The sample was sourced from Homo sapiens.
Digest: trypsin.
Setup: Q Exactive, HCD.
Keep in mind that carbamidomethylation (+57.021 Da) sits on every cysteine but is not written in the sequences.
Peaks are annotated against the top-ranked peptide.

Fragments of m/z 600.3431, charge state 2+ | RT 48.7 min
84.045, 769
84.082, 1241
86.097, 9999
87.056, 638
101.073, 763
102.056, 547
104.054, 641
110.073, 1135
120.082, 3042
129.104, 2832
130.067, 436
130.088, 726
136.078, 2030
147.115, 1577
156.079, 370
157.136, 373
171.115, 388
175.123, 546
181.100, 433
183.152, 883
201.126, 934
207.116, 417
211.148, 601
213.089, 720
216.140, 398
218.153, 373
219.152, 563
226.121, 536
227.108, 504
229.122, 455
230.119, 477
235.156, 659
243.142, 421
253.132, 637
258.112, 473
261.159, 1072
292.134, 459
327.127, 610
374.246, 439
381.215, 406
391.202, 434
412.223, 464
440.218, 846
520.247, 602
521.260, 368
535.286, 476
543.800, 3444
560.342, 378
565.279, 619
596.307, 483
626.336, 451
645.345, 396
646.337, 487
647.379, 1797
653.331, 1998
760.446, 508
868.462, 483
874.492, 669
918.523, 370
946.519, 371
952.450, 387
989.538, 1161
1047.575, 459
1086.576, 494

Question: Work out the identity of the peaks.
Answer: 86.097 = imm. L/I, 543.800 = y10(2+), 129.104 = y1-H2O, 647.379 = y6, 147.115 = y1, 84.082 = imm. K-NH3, 989.538 = y9, 261.159 = y2, 201.126 = int IS, 183.152 = a2, 440.218 = b4, 130.088 = y1-NH3, 213.089 = int PD, 874.492 = y8, 87.056 = imm. N, 211.148 = b2, 760.446 = y7, 1086.576 = y10, 535.286 = b5-H2O, 412.223 = a4, 374.246 = y3, 560.342 = y5

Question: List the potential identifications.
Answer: LPDNISSVLNK (confident)

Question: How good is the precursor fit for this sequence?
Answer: m/z calculated: 600.3352. Resulting error: +13.2 ppm.

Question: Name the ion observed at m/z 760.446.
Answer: Assignment for m/z 760.446: y7, i.e. the last 7 residues (ISSVLNK), charge 1+.

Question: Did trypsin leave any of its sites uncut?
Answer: Missed sites: 0.